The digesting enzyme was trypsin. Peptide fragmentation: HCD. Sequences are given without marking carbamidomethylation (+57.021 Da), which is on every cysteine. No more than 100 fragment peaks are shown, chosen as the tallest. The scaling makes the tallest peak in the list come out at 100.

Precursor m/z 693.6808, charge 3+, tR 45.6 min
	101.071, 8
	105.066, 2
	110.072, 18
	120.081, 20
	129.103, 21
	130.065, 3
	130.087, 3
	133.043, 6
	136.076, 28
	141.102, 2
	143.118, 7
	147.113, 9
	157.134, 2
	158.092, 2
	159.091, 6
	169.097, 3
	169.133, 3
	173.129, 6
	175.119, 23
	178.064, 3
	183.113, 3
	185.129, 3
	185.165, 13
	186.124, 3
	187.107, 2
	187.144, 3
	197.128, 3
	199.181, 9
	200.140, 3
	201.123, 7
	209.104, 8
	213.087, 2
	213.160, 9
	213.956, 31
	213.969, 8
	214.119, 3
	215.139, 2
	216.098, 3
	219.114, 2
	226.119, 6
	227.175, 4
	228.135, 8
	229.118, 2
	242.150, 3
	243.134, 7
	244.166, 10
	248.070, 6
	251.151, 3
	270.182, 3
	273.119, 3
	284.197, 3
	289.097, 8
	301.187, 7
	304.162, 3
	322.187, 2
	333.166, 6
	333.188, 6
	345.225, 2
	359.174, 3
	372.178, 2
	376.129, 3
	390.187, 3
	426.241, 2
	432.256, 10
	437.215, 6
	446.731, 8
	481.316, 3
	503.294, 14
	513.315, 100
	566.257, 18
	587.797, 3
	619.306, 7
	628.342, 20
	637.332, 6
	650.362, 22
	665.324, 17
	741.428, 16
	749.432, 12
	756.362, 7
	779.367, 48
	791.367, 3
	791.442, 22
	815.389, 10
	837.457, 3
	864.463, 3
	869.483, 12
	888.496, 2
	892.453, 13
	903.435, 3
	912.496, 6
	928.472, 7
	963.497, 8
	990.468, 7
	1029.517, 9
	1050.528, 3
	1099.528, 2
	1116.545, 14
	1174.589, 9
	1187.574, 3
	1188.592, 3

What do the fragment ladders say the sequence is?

Precursor record: m/z 693.6808 | charge 3+ | neutral mass 2078.021 Da.

y series, reading in from the C-terminus, initial value water plus a proton (19.018):
y1 175.119: +156.101 = R
y3 345.225: +170.106 = a gap (could be A + V, or G + L/I, in either order)
y5 513.315: +168.090 = a gap (could be A + P, in either order)
y6 628.342: +115.027 = D
y7 741.428: +113.086 = L/I
y8 869.483: +128.055 = Q
y9 1029.517: +160.034 = C(+57.02)
y10 1116.545: +87.028 = S
y11 1187.574: +71.029 = A
Mass difference, last y ion to MH+: 891.45 = an open gap

Here is the b series, read from the N-terminus and starting from a proton (1.007):
b2 209.104: +208.097 = a gap (could be A + H, in either order)
b3 322.187: +113.083 = L/I
b4 437.215: +115.028 = D
b5 566.257: +129.042 = E
b6 665.324: +99.067 = V
b7 779.367: +114.043 = N
b8 892.453: +113.086 = L/I
b9 963.497: +71.044 = A
b10 1050.528: +87.031 = S

Sequence with mass gaps: [208.097]LDEVNLASCQLD[168.090][170.106]R. L stands for leucine or isoleucine, which have the same mass.

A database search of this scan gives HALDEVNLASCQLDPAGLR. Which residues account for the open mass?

208.097 = HA (calculated 208.096)
168.090 = PA (calculated 168.090)
170.106 = GL (calculated 170.106)
Calculated mass 2078.021 Da; observed 2078.021 Da.

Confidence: 0.99
Annotation:
immonium Q	101.071
immonium H	110.072
immonium C(cam)	133.043
int. PA-CO	141.102
int. AL-CO	157.134
y1-NH3+	158.092
int. PA	169.097
y1+	175.119
int. AL	185.129
int. VN-CO	186.124
int. NL-CO	200.140
int. LD-CO	201.123
b2+	209.104
int. DP	213.087
int. VN	214.119
b4++	219.114
int. PAG	226.119
int. NL	228.135
int. LD	229.118
int. QL	242.150
int. SC	248.070
int. CQ	289.097
b3+	322.187
b6++	333.166
y3+	345.225
int. SCQ	376.129
b7++	390.187
y8-H2O++	426.241
b4+	437.215
b8++	446.731
y5+	513.315
b5+	566.257
y6+	628.342
a6+	637.332
b6+	665.324
y7+	741.428
b7+	779.367
a8+	864.463
y8+	869.483
b8+	892.453
b9+	963.497
y9+	1029.517
b10+	1050.528
y10-NH3+	1099.528
y10+	1116.545
y11+	1187.574